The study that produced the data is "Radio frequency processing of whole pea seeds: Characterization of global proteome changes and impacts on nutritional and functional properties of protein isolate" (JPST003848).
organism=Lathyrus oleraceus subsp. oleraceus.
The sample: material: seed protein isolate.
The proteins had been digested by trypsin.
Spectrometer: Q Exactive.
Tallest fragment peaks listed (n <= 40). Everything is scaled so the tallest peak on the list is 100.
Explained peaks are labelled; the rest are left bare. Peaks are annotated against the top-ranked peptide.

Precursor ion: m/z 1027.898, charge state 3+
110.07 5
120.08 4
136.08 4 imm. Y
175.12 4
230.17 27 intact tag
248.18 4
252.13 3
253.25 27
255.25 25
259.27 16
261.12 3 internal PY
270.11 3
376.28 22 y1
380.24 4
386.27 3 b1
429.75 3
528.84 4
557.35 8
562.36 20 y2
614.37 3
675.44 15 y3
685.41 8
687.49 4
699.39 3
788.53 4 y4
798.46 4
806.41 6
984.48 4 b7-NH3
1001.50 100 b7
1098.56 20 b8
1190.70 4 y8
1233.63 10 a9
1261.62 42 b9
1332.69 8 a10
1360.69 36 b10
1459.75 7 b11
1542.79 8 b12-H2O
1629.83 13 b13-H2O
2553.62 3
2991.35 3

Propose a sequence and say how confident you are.
#1 [+229.1629]-RPASNMDPYVVTSMIAETTILWK[+229.1629] 90%

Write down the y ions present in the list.
y1, y2, y3, y4 and y8.